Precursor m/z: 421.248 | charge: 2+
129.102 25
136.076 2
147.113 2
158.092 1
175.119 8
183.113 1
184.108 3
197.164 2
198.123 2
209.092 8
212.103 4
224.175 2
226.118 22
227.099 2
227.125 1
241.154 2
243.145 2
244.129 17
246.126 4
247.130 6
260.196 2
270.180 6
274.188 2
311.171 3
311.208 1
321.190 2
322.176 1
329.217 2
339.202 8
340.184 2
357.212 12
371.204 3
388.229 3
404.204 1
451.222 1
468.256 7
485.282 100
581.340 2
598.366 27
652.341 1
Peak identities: y1-NH3 158.09 | y1 175.12 | internal-PN-CO 184.11 | internal-PN 212.10 | b2-H2O 226.12 | b2-NH3 227.10 | y4++ 243.15 | b2 244.13 | y2 274.19 | internal-PNV 311.17 | a3 329.22 | b3-H2O 339.20 | b3-NH3 340.18 | b3 357.21 | y3-NH3 371.20 | y3 388.23 | y4-NH3 468.26 | y4 485.28 | y5-NH3 581.34 | y5 598.37
Leading candidate: DKIPNVR
Confidence in the match: almost certain, 99%
PTMs: none
Elemental formula: C36H64N12O11
Matched intensity: 76%
Backbone bonds with an ion: 5 of 6
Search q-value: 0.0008
Neutral mass: 840.481 Da
Order taken from the database: D1-K2

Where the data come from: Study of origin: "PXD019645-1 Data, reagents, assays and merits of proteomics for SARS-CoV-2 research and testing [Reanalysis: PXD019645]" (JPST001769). Digestion was done with trypsin. The experiment used Orbitrap Fusion Lumos as its mass spectrometer.